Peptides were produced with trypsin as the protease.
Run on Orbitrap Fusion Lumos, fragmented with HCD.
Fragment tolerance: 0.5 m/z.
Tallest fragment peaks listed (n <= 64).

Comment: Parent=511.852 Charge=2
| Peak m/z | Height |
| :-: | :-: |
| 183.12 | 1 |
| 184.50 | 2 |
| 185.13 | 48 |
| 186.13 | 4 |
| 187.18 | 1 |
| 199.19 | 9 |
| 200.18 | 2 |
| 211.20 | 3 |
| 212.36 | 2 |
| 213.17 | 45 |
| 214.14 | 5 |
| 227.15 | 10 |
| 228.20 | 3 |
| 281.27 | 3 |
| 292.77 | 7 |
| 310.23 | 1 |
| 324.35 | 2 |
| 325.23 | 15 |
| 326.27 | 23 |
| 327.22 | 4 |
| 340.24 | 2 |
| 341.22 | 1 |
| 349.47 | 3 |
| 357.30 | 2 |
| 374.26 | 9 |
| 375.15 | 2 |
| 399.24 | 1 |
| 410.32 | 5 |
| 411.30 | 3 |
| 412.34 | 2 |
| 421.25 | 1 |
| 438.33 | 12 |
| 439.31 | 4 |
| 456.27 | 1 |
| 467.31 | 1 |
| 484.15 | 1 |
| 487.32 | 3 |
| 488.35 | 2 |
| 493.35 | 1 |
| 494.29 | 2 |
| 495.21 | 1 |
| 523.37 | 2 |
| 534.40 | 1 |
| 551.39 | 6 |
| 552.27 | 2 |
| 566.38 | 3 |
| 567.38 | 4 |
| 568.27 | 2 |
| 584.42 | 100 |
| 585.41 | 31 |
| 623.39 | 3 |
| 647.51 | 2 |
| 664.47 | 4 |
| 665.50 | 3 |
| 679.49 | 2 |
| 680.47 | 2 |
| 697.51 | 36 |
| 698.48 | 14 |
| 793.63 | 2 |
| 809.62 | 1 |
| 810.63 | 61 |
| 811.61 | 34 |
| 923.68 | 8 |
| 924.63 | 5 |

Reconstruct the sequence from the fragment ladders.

The neutral mass calculated from the precursor m/z 511.852 and charge 2+ is 1021.689 Da.

Reading from the C-terminal end, the y series starts at water plus a proton (19.018):
y ion 374.26: +355.24 = a gap (residues unknown)
y ion 487.32: +113.06 = L/I
y ion 584.42: +97.10 = P
y ion 697.51: +113.09 = L/I
y ion 810.63: +113.12 = L/I
y ion 923.68: +113.05 = L/I
Interval from the last y ion to the full peptide (MH+): 99.02 = V

Take a proton (1.007) as the start and read the b series from the N-terminus:
b2 213.17: +212.16 = maybe D + P, or L/I + V; order not shown
b3 326.27: +113.10 = L/I
b4 439.31: +113.04 = L/I

Together the steps give VLLLPL(355.24 Da), with each open stretch written as its mass. Any L could be I.

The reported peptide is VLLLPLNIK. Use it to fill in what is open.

NIK accounts for the 355.24 gap (calc. 355.222).
Its calculated mass is 1021.690 Da, and the precursor gives 1021.689.

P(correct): 99%
Ions assigned: 185.13 is a(2) | 213.17 is b(2) | 292.77 is y(5)²⁺ | 326.27 is b(3) | 374.26 is y(3) | 375.15 is y(3)+i | 439.31 is b(4) | 487.32 is y(4) | 566.38 is y(5)-H2O | 567.38 is y(5)-NH3 | 568.27 is y(5)-NH3+i | 584.42 is y(5) | 585.41 is y(5)+i | 679.49 is y(6)-H2O | 697.51 is y(6) | 698.48 is y(6)+i | 810.63 is y(7) | 811.61 is y(7)+i | 923.68 is y(8) | 924.63 is y(8)+i